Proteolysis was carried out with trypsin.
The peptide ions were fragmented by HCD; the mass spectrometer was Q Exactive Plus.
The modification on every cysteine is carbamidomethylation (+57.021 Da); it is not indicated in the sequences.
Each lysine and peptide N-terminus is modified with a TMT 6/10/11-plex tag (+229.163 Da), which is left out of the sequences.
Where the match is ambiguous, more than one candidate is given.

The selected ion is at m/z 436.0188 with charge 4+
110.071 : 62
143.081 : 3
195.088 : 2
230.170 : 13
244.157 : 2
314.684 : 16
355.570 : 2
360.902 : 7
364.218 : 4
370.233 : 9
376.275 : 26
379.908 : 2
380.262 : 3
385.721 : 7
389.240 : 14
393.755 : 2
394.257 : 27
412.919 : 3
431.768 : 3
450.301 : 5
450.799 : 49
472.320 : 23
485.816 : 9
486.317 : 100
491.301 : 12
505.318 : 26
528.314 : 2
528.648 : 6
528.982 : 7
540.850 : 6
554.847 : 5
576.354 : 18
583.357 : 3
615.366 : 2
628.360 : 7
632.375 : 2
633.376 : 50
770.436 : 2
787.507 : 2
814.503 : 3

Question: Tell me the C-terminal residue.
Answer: Lysine, i.e. K.

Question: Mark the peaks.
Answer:
- y1 +K, 376.275
- y2 +E, 505.318
- y3 +A, 576.354
- y4 +G, 633.376
- y5 +H, 770.436
- y5²⁺, 385.721
- b3 +AKE, 787.507
- b3²⁺, 394.257
- b4²⁺ +L, 450.799
- b5²⁺ +A, 486.317
- b6²⁺ +H, 554.847
- b6³⁺, 370.233
- b7²⁺ +G, 583.357
- b7³⁺, 389.240
- b8³⁺ +A, 412.919
- y2-H2O²⁺, 244.157
- y4-H2O, 615.366
- internal-HG, 195.088
- imm. H, 110.071
- cleaved tag, 230.170

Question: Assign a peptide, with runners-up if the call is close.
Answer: AKELAHGAEK [0.99]

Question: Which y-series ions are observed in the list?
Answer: y1, y2, y3, y4 and y5.

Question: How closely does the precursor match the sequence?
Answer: That is an error of -2.4 ppm, since the calculated m/z is 436.0198.